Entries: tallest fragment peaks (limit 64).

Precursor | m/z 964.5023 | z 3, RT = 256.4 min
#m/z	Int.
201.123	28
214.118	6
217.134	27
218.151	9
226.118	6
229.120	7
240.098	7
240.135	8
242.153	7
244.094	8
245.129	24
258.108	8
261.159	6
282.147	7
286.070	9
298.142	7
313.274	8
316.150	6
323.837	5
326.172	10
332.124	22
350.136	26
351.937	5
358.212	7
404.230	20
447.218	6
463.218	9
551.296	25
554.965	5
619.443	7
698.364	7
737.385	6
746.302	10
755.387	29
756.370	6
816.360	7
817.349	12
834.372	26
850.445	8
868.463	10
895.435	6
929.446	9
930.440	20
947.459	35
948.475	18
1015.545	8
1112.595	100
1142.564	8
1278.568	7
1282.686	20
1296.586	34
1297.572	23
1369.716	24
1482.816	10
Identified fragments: y2-NH3 (201.12); internal-PF-CO (217.13); y2 (218.15); internal-DI (229.12); b2-NH3 (240.10); internal-PF (245.13); internal-LF (261.16); internal-SDI-H2O (298.14); internal-SDI (316.15); internal-FSD-H2O (332.12); internal-FSD (350.14); internal-LPF (358.21); y3 (404.23); internal-LFSD (463.22); y4 (551.30); y5 (698.36); b7-NH3 (746.30); y6 (755.39); b8-H2O (816.36); b8-NH3 (817.35); b8 (834.37); y7 (868.46); b9-H2O (929.45); b9-NH3 (930.44); b9 (947.46); y8 (1015.55); y9 (1112.60); b12-H2O (1278.57); y11 (1282.69); b12 (1296.59); y12 (1369.72); y13 (1482.82)
Candidate: QQSGSQFALFSDILSGLPFIGFFWAK, 99%
Molecular formula: C140H199N31O36 | Calculated mass: 2890.4694 Da

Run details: The analysed material came from Homo sapiens. The sample: material: cell line; strain: OVCAR5. Digest: trypsin. Fragmentation method: HCD.